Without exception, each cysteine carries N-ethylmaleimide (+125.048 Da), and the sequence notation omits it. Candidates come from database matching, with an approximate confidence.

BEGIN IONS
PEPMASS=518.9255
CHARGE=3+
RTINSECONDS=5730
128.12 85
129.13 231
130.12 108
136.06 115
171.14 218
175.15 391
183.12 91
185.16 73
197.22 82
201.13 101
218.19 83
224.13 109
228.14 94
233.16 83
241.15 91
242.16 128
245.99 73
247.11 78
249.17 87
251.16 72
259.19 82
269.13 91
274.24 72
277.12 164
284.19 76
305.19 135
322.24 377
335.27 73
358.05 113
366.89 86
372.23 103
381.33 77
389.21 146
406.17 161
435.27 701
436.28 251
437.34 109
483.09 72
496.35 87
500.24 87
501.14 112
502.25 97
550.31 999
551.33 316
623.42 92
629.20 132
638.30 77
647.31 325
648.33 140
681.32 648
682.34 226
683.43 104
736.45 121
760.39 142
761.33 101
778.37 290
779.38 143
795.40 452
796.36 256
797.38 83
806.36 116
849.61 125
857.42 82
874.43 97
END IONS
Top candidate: [+42.0106]-AKFEELNMDLFR - 90%
Elemental formula: C70H107N17O21S | Calculated mass: 1553.7548 Da | Intensity explained: 60% | Cleavages seen: 9 of 11 | Measured neutral mass: 1553.755 Da
Explained peaks: y4 = 550.31, y3 = 435.27, y5 = 681.32, y6 = 795.40, y1 = 175.15, y2 = 322.24, b5 = 647.31, y4 13C = 551.33, y6-NH3 = 778.37, y6 13C = 796.36, y3 13C = 436.28, y5 13C = 682.34, b3 = 389.21, y6-NH3 13C = 779.38, b6 = 760.39, b5 13C = 648.33, y2-NH3 = 305.19, b2 = 242.16, b2-H2O = 224.13, b7 = 874.43, b4-H2O = 500.24, y3²⁺ = 218.19

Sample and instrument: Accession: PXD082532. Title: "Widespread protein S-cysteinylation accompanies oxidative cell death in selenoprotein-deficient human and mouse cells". Organisms in this study: Homo sapiens and Mus musculus. In situ TCA precipitation, lysis with NEM thiol blocking, acetone re-precipitation, in-gel trypsin digestion; C18 nanoLC 130-min gradient, Orbitrap Fusion Lumos with FAIMS (-40/-55/-70 V), DDA with HCD and ion-trap MS2. Sample details: extract: in-gel tryptic digest. Proteolytic enzyme: trypsin. Run on Orbitrap Fusion Lumos, fragmented with HCD. Low-resolution MS/MS; allow 0.5 m/z on fragment masses.